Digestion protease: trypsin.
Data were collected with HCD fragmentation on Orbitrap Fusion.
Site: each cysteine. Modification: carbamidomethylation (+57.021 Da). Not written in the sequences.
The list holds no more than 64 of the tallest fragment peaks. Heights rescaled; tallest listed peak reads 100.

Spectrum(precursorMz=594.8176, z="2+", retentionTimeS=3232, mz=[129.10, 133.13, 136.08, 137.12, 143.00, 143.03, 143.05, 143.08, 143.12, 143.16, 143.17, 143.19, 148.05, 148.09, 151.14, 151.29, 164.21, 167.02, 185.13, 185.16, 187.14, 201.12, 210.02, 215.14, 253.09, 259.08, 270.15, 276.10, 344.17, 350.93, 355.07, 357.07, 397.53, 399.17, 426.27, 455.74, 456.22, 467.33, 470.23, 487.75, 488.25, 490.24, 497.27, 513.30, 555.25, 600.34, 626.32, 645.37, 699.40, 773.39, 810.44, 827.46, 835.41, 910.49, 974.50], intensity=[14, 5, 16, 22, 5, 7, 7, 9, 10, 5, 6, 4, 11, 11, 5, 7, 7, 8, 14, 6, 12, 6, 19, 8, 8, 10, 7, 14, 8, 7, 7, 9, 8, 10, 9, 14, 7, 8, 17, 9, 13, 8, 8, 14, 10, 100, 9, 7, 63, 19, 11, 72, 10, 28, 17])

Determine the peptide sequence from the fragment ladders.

A precursor at m/z 594.8176 with charge 2+ means a neutral mass of 1187.621 Da.

y ions in order from the C-terminus, measured from water plus a proton (19.018):
y1 185.13: +166.11 = R(+10.01)
y3 426.27: +241.14 = a gap (could be L/I + Q, in either order)
y4 513.30: +87.03 = S
y5 600.34: +87.04 = S
y6 699.40: +99.06 = V
y7 827.46: +128.06 = Q
y8 974.50: +147.04 = M(+15.99)
Whole peptide (MH+) minus the last y ion: 214.13 = a gap (could be L/I + T, in either order)

b series from the N-terminal end, starting value H+ (1.007):
b2 215.14: +214.13 = a gap (could be L/I + T, in either order)
b4 490.24: +275.10 = a gap (could be M(+15.99) + Q, in either order)

Combined: <gap 214.13>M[Oxidation]QVSS<gap 241.14>R[Label:13C(6)15N(4)]. These steps give only the mass of each gap.

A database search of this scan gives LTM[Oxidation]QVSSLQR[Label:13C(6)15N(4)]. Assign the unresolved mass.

214.13 Da is LT, whose residues add up to 214.132.
241.14 Da is LQ, whose residues add up to 241.143.
The peptide's calculated mass is 1187.621 Da.

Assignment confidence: almost certain
Peaks accounted for:
185.13: y1
187.14: a2
201.12: internal SL
215.14: b2
276.10: internal M[Oxidation]Q
344.17: b3-H2O
426.27: y3
487.75: y8^2
490.24: b4
513.30: y4
600.34: y5
699.40: y6
810.44: y7-NH3
827.46: y7
974.50: y8